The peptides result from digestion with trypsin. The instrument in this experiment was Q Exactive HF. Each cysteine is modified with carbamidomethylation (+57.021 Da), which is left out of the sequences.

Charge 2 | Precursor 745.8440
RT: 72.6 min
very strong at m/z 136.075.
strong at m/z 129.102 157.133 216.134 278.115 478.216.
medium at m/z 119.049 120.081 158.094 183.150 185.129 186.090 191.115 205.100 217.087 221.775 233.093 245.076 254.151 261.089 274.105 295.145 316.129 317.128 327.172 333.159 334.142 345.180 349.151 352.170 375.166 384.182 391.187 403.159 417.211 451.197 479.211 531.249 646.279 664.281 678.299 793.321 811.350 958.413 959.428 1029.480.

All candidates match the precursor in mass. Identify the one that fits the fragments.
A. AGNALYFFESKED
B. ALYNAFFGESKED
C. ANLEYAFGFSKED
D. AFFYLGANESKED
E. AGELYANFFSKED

B, sequence ALYNAFFGESKED. Matched b and y fragment ions: 3 for A, 6 for B, 3 for C, 2 for D and 3 for E.

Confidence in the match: 99%
What each peak is: 120.081 [imm F]; 136.075 [imm Y]; 157.133 [a2]; 158.094 [int NA-CO]; 185.129 [b2]; 186.090 [int NA]; 216.134 [int SK]; 245.076 [y2-H2O]; 274.105 [int GES]; 278.115 [int YN]; 295.145 [int FF]; 316.129 [int FGE-H2O]; 333.159 [int NAF]; 334.142 [int FGE]; 345.180 [int ESK]; 349.151 [int YNA]; 391.187 [y3]; 478.216 [y4]; 664.281 [y6]; 811.350 [y7]; 958.413 [y8]